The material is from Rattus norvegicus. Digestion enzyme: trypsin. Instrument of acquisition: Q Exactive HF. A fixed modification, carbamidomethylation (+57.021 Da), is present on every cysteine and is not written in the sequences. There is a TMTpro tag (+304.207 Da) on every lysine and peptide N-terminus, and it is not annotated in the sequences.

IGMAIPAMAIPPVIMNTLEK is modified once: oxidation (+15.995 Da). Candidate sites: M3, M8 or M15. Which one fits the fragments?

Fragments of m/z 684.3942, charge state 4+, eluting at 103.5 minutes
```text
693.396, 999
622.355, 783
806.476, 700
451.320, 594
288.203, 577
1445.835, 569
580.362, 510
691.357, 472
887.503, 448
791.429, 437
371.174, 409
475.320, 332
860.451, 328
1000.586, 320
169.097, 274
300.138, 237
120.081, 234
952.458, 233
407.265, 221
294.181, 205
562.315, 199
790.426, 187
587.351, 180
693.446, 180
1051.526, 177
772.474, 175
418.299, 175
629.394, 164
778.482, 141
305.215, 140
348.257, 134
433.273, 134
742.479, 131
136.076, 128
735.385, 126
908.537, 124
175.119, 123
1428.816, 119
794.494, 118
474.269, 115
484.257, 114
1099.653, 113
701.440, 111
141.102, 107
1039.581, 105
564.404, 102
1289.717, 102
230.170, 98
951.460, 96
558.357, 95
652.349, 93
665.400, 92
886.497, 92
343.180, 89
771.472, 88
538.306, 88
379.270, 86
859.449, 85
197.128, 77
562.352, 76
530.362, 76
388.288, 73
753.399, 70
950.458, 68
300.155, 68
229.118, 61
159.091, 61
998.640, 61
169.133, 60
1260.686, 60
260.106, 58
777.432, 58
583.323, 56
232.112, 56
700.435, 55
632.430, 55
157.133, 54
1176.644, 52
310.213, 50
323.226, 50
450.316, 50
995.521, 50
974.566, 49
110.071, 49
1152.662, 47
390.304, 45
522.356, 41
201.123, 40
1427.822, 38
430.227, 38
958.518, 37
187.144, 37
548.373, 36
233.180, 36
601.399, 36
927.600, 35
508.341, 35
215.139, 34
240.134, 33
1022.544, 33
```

M3 fits b3 at 622.355, b4 at 693.396 and b7 at 974.566; the alternative, M8, fails to. b3 at 622.355, b4 at 693.396 and b5 at 806.476: consistent with M3, not with M15. With the modification at M3, the peptide reads IGM(ox)AIPAMAIPPVIMNTLEK.

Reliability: 99%
Labelled peaks:
mz,ion
451.320,y1
580.362,y2
693.446,y3
794.494,y4
908.537,y5
1039.581,y6
1152.662,y7
1445.835,y10
418.299,b1
475.320,b2
622.355,b3
693.396,b4
806.476,b5
974.566,b7
1176.644,b9
1289.717,b10
562.352,y2-H2O
1022.544,y6-NH3
1427.822,y10-H2O
1428.816,y10-NH3
558.357,b3-CH4SO
629.394,b4-CH4SO
742.479,b5-CH4SO
390.304,a1
665.400,a4
778.482,a5
294.181,internal PPV
300.138,internal PAM
310.213,internal PVI
371.174,internal PAMA
407.265,internal IPPV
484.257,internal PAMAI
538.306,internal PPVIM
652.349,internal PPVIMN
305.215,cleaved tag
Probable second peptide in the scan: QEEVCVIDALLADIR, 3+, precursor 683.37. Ions: y1 175.119, y2 288.203, y4 474.269, b2 562.315, y5 587.351, b3 691.357, y6 700.435, y7 771.472, b4 790.426, y8 886.497, b5 950.458